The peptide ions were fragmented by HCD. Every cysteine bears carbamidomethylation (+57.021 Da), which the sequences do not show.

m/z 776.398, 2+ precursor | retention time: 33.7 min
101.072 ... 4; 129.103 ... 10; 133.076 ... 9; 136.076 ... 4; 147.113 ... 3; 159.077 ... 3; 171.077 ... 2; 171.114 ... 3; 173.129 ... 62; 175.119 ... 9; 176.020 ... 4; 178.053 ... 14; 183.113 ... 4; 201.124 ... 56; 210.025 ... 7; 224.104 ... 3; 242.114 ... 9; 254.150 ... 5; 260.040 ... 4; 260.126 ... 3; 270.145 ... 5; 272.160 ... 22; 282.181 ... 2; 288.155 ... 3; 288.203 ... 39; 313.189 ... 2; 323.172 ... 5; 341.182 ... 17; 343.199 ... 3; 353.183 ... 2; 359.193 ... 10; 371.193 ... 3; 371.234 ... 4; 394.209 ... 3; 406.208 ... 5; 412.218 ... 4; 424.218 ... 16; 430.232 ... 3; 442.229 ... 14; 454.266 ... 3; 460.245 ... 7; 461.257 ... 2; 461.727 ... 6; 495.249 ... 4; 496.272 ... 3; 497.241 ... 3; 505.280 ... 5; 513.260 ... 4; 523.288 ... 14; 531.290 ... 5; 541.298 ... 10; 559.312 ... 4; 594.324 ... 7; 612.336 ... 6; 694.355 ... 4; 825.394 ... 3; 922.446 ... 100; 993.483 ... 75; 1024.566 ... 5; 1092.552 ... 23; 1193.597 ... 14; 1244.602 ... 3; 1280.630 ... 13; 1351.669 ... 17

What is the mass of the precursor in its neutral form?
1550.781 Da, from (m/z − 1.00728) × 2.

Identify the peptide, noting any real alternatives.
TVASTVAPMYAGDLR, probability 0.99

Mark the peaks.
136.076 is imm Y | 159.077 is int(AS) | 171.114 is int(VA) | 173.129 is a2 | 175.119 is y1 | 183.113 is b2-H2O | 201.124 is b2 | 242.114 is int(AST-H2O) | 254.150 is b3-H2O | 260.126 is int(AST) | 270.145 is int(STV-H2O) | 272.160 is b3 | 288.155 is int(STV) | 288.203 is y2 | 341.182 is b4-H2O | 359.193 is b4 | 442.229 is b5-H2O | 460.245 is b5 | 461.727 is y8++ | 497.241 is y9++ | 531.290 is y5 | 541.298 is b6-H2O | 559.312 is b6 | 612.336 is b7-H2O | 694.355 is y6 | 825.394 is y7 | 922.446 is y8 | 993.483 is y9 | 1193.597 is y11 | 1280.630 is y12 | 1351.669 is y13

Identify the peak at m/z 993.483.
m/z 993.483 is assigned as y9, that is, the last 9 residues (APMYAGDLR), charge 1+.

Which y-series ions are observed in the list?
y1, y2, y5, y6, y7, y8, y9, y11, y12 and y13.